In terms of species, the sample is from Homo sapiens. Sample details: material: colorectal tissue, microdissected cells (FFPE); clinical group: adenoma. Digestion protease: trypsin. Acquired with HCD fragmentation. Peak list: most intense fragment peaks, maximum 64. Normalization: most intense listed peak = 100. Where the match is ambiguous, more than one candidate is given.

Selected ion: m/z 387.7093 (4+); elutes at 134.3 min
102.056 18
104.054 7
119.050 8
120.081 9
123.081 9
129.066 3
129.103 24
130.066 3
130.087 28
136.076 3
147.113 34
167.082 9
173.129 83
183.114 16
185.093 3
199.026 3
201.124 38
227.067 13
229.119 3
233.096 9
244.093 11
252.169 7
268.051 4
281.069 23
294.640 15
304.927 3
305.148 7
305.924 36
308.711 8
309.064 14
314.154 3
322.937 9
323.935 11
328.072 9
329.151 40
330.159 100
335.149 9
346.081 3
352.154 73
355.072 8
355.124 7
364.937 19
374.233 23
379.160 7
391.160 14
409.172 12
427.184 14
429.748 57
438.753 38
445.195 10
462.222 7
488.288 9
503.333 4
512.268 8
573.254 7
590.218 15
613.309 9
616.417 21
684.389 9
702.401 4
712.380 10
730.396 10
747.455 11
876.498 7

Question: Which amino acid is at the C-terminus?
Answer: K, that is, lysine.

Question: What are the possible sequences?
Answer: {"SLEDQVEMLRTVK": "99%"}

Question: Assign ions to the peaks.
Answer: 102.056 (Imm-E), 104.054 (Imm-M), 129.103 (y1-H2O), 130.087 (y1-NH3), 147.113 (y1), 173.129 (a2), 183.114 (b2-H2O), 201.124 (b2), 229.119 (internal VE), 244.093 (internal DQ), 252.169 (y4^2), 308.711 (y5^2), 374.233 (y6^2), 427.184 (b4-H2O), 429.748 (y7-H2O^2), 438.753 (y7^2), 445.195 (b4), 488.288 (y8^2), 503.333 (y4), 573.254 (b5), 616.417 (y5), 747.455 (y6), 876.498 (y7)